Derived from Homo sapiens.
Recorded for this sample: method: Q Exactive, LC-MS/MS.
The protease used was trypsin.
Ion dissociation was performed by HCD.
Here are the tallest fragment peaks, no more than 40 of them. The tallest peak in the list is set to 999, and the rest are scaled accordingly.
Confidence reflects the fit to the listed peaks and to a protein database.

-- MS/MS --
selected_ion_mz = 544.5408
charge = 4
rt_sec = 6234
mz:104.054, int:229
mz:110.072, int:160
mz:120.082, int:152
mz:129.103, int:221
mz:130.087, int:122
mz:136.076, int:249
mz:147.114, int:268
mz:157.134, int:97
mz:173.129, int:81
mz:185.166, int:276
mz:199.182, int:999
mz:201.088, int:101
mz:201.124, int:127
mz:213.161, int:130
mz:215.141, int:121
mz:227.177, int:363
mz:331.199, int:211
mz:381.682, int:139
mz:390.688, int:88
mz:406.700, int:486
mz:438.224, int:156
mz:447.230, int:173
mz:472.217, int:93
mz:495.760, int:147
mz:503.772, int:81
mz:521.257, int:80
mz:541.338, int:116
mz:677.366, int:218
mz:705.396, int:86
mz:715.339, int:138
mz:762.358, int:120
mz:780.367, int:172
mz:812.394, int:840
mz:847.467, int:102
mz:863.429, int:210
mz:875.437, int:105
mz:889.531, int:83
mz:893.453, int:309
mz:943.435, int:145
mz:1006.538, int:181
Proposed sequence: LLPAGHSVSGSLLMPGHEASSK 0.90
Mods: none
Chemical formula: C94H155N27O30S
Monoisotopic mass: 2174.1154 Da
Matched intensity: 58%
Bonds covered: 7 of 21
From protein: Neugrin (NGRN, Q9NPE2)
Taxon: Homo sapiens
Measured neutral mass: 2174.134 Da
Annotation: 147.114 is y1, 521.257 is y5, 715.339 is y7, 812.394 is y8, 406.700 is y8^2+, 943.435 is y9, 472.217 is y9^2+, 227.177 is b2, 1006.538 is b11, 503.772 is b11^2+, 129.103 is y1-H2O, 130.087 is y1-NH3, 199.182 is a2, 173.129 is int. SL-CO, 201.088 is int. EA, 201.124 is int. SL, 104.054 is imm(M), 110.072 is imm(H)